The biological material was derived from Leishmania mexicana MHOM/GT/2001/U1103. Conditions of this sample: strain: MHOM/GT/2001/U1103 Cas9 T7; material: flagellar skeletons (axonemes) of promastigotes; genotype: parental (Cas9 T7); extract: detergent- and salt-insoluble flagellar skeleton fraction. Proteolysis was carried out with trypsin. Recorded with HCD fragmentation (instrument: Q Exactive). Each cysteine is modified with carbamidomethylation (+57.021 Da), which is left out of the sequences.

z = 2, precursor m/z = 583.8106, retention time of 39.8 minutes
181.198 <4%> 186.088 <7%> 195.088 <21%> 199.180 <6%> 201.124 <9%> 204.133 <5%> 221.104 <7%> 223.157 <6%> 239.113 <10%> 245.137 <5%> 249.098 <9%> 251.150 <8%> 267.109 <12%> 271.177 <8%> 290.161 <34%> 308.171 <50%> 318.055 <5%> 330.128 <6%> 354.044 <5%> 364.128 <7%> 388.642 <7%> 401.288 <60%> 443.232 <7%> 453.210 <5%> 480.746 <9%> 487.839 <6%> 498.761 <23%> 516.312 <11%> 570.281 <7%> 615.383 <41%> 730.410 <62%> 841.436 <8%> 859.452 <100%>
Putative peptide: GLHEDVDLLR
Confidence in the match: high, 99%
Close rivals: none
Chemical formula: C50H83N15O17
Precursor mass error: -2.1 ppm
Share of listed intensity explained: 79%
Bond coverage: 6 of 9
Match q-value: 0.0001
Protein's organism: Leishmania mexicana
Residues whose order the peaks leave open: G1-L2, L8-R10
Peak labels:
y3: 401.29
y4: 516.31
y5: 615.38
y6: 730.41
y7: 859.45
y8^2+: 498.76
b3: 308.17
y2-NH3: 271.18
y7-H2O: 841.44
b3-H2O: 290.16
int(LH-CO): 223.16
int(HE-CO): 239.11
int(HE-H2O): 249.10
int(LH): 251.15
int(HE): 267.11
int(DVD): 330.13